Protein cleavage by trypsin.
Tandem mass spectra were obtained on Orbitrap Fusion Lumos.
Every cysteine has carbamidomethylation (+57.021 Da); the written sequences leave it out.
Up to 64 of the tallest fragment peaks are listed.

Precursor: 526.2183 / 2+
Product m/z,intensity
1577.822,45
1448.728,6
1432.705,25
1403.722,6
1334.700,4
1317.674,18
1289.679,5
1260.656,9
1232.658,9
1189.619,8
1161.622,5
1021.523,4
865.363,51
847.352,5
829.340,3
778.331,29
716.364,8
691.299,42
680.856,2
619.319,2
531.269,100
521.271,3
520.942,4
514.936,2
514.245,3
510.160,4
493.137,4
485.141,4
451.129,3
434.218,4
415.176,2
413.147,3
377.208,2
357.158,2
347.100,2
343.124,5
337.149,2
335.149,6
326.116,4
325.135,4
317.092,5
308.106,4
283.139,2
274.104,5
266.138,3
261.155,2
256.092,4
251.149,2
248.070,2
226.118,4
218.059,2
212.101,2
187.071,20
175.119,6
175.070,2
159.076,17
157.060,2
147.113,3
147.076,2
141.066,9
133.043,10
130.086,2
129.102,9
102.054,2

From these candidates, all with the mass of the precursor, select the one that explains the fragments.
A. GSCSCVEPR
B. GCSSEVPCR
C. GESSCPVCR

GESSCPVCR (C).

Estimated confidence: 0.99
Identified fragments: [(102.054, "imm E"), (133.043, "imm C(cam)"), (147.076, "SS-CO internal"), (157.060, "SS-H2O internal"), (159.076, "a2+"), (175.070, "SS internal"), (175.119, "y1+"), (187.071, "b2+"), (248.070, "SC internal"), (256.092, "b3-H2O+"), (266.138, "y4++"), (274.104, "b3+"), (335.149, "y2+"), (343.124, "b4-H2O+"), (357.158, "CPV internal"), (434.218, "y3+"), (514.245, "y4-NH3+"), (531.269, "y4+"), (691.299, "y5+"), (778.331, "y6+"), (847.352, "y7-H2O+"), (865.363, "y7+")]